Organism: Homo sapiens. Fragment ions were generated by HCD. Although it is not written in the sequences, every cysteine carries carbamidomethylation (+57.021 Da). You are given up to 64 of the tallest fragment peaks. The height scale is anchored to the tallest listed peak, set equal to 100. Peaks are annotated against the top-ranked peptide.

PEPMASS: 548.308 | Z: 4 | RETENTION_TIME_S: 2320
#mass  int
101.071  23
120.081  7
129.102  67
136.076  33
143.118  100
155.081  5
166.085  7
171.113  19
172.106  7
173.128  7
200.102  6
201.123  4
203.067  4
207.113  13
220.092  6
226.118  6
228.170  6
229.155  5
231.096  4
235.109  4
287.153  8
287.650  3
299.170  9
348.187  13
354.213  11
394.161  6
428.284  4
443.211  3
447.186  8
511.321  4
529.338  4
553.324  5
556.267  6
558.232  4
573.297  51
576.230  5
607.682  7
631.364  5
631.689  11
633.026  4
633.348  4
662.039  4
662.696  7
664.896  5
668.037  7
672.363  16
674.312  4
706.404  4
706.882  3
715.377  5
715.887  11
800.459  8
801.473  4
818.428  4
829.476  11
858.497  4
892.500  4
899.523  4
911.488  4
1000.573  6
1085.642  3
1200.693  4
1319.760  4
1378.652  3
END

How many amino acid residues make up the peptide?
20 amino acid residues.

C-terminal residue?
That is serine (S).

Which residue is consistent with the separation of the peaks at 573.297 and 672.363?
The spacing comes out at 99.066. That corresponds to valine (V), residue mass 99.068.

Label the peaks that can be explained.
101.071 imm Q; 136.076 imm Y; 143.118 a2; 166.085 y3-NH3(2+); 171.113 b2; 172.106 int QA-CO; 173.128 int TV-CO; 200.102 int QA; 201.123 int TV; 203.067 y2-NH3; 207.113 int AY-CO; 220.092 y2; 226.118 int PQ; 228.170 int VK; 231.096 int TE; 235.109 int AY; 287.153 y5(2+); 299.170 b3; 348.187 y3; 354.213 int PQK; 394.161 int YTE; 428.284 int VKTV; 553.324 y15(3+); 556.267 y5-NH3; 573.297 y5; 664.896 y12(2+); 672.363 y6; 800.459 y7; 829.476 y15(2+); 899.523 y8; 1000.573 y9; 1200.693 y11

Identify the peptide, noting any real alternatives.
GLQAYTEVKTVTVKVPQKNS, probability 99%